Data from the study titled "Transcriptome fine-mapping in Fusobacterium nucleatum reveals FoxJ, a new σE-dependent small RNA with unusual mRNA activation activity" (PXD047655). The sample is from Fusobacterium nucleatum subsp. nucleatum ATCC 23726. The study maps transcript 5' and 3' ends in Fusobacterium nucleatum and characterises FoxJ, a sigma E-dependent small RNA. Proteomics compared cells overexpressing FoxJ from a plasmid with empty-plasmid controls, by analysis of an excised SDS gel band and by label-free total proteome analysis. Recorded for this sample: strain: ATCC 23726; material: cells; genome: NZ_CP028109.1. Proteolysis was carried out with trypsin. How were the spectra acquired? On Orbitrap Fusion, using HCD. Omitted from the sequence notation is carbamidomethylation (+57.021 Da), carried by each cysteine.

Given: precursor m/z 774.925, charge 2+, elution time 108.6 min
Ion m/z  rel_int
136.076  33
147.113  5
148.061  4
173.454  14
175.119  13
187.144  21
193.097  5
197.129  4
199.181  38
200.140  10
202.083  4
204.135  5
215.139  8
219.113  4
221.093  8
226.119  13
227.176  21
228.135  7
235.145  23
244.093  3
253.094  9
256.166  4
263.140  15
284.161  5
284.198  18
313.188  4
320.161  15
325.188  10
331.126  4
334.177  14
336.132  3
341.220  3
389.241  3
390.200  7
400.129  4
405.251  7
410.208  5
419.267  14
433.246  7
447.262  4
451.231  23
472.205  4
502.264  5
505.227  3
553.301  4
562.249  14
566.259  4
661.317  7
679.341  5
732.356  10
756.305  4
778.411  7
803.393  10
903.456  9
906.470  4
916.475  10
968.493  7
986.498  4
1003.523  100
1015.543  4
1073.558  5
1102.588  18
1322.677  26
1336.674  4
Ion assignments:
- y1, 175.12
- y3, 451.23
- y4, 566.26
- y5, 679.34
- y6, 778.41
- y7, 906.47
- y8, 1003.52
- y8^2+, 502.26
- y9, 1102.59
- y11, 1322.68
- b2, 227.18
- b3, 284.20
- b4, 447.26
- y8-NH3, 986.50
- a2, 199.18
- a4, 419.27
- int(GY-CO), 193.10
- int(VP), 197.13
- int(QV-CO), 200.14
- int(GY), 221.09
- int(PQ), 226.12
- int(QV), 228.14
- int(YV-CO), 235.15
- int(YV), 263.14
- int(GYV), 320.16
- int(VPQ), 325.19
- int(IGY), 334.18
- int(QVL), 341.22
- int(IGYV), 433.25
- int(PQVLD), 553.30
- Y immonium, 136.08
Matches:
1) IIGYVPQVLDFER (very high, 99%)
Theoretical neutral mass: 1547.8348 Da
Intensity explained: 69%
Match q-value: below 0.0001
Protein match: ABC transporter, ATP-binding protein (HMPREF0397_1685, D5REQ0)
Stretches of unproven order: F11-E12
Likely co-fragmented peptide: TISFSVLAAVGDGEGK (2+), giving y1 147.11, y2 204.14, b2 215.14, y4 390.20, y5 505.23, y6 562.25, y7 661.32, y8 732.36, y9 803.39, y10 916.48, y11 1015.54, y14 1336.67